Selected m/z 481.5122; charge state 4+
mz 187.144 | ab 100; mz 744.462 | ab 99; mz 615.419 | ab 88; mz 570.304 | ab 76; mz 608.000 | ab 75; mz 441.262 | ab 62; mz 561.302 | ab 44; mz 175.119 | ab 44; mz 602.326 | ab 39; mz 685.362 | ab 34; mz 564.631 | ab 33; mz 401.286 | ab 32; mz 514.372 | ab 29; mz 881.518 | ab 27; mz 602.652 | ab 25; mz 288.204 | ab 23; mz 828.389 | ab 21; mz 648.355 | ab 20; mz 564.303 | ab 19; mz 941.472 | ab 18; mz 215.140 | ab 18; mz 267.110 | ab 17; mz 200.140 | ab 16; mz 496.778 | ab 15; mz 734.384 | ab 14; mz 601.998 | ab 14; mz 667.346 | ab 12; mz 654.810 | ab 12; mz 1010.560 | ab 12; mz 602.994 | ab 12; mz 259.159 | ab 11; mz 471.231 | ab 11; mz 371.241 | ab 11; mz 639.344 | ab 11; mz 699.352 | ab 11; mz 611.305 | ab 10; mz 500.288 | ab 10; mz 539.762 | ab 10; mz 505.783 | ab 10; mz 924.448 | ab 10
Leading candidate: TLREQGVEEHETLLLR (prob. 99%)
Formula: C82H139N25O28; Monoisotopic mass: 1922.0221 Da; Precursor mass error: -1.3 ppm; Matched intensity: 78%; Bonds covered: 15 of 15; Source protein: Talin-1 (Tln1, P26039); Protein positions: 179-194; Precursor neutral mass: 1922.020 Da
Ion assignments:
mz,ion
175.119,y1
187.144,a2
215.140,b2
267.110,internal EH
288.204,y2
371.241,b3
401.286,y3
441.262,y7^2+
471.231,internal REQG
496.778,y8-H2O^2+
500.288,b4
505.783,y8^2+
514.372,y4
561.302,y9-H2O^2+
570.304,y9^2+
608.000,y15^3+
611.305,b5-NH3
615.419,y5
639.344,y11-H2O^2+
648.355,y11^2+
654.810,b11^2+
667.346,b6-H2O
685.362,b6
744.462,y6
881.518,y7
1010.560,y8

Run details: The sample is from Mus musculus. enzyme=trypsin. Fragmentation: HCD; instrument: Orbitrap Exploris 480.